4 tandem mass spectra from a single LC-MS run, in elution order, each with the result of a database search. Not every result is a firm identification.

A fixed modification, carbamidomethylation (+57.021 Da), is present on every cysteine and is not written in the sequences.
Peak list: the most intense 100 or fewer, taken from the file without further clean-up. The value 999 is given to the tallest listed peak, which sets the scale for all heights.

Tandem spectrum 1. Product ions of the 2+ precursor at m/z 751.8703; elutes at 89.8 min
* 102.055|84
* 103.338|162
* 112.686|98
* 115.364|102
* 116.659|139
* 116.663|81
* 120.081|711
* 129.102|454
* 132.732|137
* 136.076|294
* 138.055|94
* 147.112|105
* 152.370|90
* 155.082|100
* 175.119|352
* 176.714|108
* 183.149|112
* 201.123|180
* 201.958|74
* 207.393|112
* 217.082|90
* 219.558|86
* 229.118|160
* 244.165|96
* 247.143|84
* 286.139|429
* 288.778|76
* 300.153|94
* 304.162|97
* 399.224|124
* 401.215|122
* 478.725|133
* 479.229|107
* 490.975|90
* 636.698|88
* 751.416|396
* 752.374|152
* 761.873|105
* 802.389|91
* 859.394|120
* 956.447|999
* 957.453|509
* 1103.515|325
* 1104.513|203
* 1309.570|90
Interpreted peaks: 956.447 [y8]; 120.081 [immonium F]; 957.453 [y8 isotope]; 286.139 [b3]; 175.119 [y1]; 1103.515 [y9]; 136.076 [immonium Y]; 1104.513 [y9 isotope]; 201.123 [a2]; 229.118 [b2]; 478.725 [y8++]; 399.224 [b4]; 859.394 [y7]; 479.229 [y8++ isotope]; 155.082 [internal PG]; 300.153 [internal EGL]; 217.082 [internal ES]; 102.055 [immonium E]
What it could be:
1. VEGLFPGESYTFR picked at isotope +1 (confidence 0.99)

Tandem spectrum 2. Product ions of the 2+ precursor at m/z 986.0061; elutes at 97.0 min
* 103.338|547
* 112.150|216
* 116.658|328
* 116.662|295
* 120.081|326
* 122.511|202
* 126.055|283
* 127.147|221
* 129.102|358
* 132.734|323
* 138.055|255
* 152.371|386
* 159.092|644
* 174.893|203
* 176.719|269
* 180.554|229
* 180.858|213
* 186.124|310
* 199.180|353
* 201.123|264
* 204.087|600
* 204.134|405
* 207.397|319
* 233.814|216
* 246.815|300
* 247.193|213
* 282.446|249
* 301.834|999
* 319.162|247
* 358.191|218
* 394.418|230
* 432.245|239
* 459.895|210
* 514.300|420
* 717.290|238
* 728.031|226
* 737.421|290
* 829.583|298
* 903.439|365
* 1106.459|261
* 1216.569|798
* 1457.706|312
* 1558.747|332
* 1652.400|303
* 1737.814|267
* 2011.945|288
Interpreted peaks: 1216.569 [y11]; 159.092 [immonium W]; 514.300 [b4]; 204.134 [y2]; 903.439 [y8]; 129.102 [y1-H2O]; 199.180 [a2]; 1558.747 [y14]; 1457.706 [y13]; 186.124 [y2-H2O]; 737.421 [b6-H2O]; 319.162 [y3]; 432.245 [y4]
What it could be:
1. ILWTLQGQQGNNWLN(+0.98)GK (confidence 0.90)

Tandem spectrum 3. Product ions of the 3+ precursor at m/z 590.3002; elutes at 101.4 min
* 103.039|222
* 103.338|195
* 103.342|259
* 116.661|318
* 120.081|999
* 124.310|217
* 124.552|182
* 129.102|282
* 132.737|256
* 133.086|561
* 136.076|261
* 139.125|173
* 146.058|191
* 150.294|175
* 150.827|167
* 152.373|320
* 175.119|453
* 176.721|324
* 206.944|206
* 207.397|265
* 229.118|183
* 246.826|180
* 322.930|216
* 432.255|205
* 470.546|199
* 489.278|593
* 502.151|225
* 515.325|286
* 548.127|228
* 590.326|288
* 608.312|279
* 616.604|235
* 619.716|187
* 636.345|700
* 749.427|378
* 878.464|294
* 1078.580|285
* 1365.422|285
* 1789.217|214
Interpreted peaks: 120.081 [immonium F]; 636.345 [y6]; 489.278 [y5]; 175.119 [y1]; 749.427 [y7]; 878.464 [y8]; 1078.580 [y10]; 432.255 [y4]
What it could be:
1. GQSGDFVTVELFGGSLR (confidence 0.90)

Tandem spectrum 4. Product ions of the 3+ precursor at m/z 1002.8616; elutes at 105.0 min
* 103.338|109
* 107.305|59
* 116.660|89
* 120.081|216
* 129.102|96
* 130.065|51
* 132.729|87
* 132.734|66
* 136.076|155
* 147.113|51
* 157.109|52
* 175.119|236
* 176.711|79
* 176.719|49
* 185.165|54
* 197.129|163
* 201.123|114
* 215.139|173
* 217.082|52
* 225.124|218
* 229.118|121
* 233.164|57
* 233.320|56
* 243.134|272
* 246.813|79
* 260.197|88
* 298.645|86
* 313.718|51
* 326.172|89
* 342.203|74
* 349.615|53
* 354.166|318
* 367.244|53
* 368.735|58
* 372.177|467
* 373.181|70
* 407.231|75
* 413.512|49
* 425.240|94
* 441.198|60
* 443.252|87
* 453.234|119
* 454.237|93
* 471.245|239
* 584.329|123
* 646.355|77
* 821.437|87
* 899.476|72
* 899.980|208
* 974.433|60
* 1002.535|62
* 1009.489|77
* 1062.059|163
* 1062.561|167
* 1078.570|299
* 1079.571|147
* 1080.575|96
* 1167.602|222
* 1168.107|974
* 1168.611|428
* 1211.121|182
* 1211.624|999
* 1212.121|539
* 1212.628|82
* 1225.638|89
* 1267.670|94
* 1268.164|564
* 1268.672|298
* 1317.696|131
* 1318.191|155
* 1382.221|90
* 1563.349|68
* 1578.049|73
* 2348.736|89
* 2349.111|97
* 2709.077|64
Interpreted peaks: 1211.624 [y22++ isotope]; 1168.107 [y21++ isotope]; 1268.164 [y23++ isotope]; 1212.121 [y22++ 2nd isotope]; 372.177 [b3]; 1168.611 [y21++ 2nd isotope]; 354.166 [b3-H2O]; 1268.672 [y23++ 2nd isotope]; 243.134 [b2]; 471.245 [b4]; 175.119 [y1]; 1167.602 [y21++]; 225.124 [b2-H2O]; 899.980 [y16++ isotope]; 1211.121 [y22++]; 215.139 [a2]; 1062.561 [y19++ isotope]; 1062.059 [y19++]; 584.329 [b5]; 453.234 [b4-H2O]; 425.240 [internal PLDV]; 1267.670 [y23++]; 326.172 [internal PLD]; 443.252 [a4]; 1212.628 [y22++ 3rd isotope]; 342.203 [internal LEV]; 899.476 [y16++]; 373.181 [b3 isotope]; 157.109 [y1-H2O]
What it could be:
1. ELEVISPNPLDVISTNVNEIPERVGDR picked at isotope +2 (confidence 0.50)
2. ELEVISPN(+0.98)PLDVISTNVNEIPERVGDR picked at isotope +1 (confidence 0.40)
The 1 Da shift has two readings: isotope or deamidation.

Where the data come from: This one is from Stylophora pistillata. The study maps spatial protein–protein interactions among the organic matrix proteins embedded in the skeleton of the stony coral Stylophora pistillata. Cleaned, powdered skeleton was chemically cross-linked with BS3, then decalcified in EDTA, giving EDTA-soluble and EDTA-insoluble protein fractions. Cross-linked peptides were identified by tandem mass spectrometry to build interaction networks. Sample conditions: material: skeleton (cleaned skeletal powder); treatment: BS3 cross-linking; extract: EDTA-soluble skeletal organic matrix. Peptides were produced with trypsin as the protease. Acquired on Q Exactive HF.